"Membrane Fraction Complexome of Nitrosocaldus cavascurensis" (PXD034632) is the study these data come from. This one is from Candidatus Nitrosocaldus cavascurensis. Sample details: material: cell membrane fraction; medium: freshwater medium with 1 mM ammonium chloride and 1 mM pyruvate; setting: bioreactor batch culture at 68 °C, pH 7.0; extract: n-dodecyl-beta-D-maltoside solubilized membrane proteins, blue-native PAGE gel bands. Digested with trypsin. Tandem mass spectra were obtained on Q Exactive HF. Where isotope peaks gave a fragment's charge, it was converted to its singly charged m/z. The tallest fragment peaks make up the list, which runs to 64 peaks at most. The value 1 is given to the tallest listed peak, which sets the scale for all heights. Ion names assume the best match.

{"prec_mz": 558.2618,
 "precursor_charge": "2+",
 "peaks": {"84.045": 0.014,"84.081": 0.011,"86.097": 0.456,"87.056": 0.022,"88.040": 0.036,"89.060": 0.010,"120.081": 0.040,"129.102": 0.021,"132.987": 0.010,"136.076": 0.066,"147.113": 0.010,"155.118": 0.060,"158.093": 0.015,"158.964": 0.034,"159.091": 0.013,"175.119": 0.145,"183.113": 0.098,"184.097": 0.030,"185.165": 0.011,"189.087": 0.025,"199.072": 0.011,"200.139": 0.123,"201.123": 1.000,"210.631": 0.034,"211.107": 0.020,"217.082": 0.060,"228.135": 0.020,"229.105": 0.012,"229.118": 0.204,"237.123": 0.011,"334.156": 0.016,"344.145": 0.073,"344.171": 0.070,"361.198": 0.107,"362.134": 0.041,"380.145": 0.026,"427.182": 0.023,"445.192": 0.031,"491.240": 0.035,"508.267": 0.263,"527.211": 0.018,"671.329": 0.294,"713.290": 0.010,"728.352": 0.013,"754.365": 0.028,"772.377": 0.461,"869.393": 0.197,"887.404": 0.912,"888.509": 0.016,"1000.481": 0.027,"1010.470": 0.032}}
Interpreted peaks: 175.119 (y1 +R) | 361.198 (y2 +W) | 508.267 (y3 +F) | 671.329 (y4 +Y) | 772.377 (y5 +T) | 887.404 (y6 +D) | 1000.481 (y7 +L) | 229.118 (b2 +N[+0.9840]L) | 344.145 (b3 +D) | 445.192 (b4 +T) | 158.093 (y1-NH3) | 344.171 (y2-NH3) | 491.240 (y3-NH3) | 754.365 (y5-H2O) | 869.393 (y6-H2O) | 211.107 (b2-H2O) | 427.182 (b4-H2O) | 88.040 (a1) | 201.123 (a2) | 189.087 (internal DT-CO) | 199.072 (internal DT-H2O) | 217.082 (internal DT) | 334.156 (internal FW) | 362.134 (internal DTY-H2O) | 380.145 (internal DTY) | 527.211 (internal DTYF) | 86.097 (immonium L/I) | 120.081 (immonium F) | 136.076 (immonium Y) | 159.091 (immonium W)
Peptide matches: {"N[+0.9840]LDTYFWR": "99%"}
PTMs: deamidation on N1
Chemical formula: C53H70N12O15
Explained intensity: 89%
Residues whose order the peaks leave open: none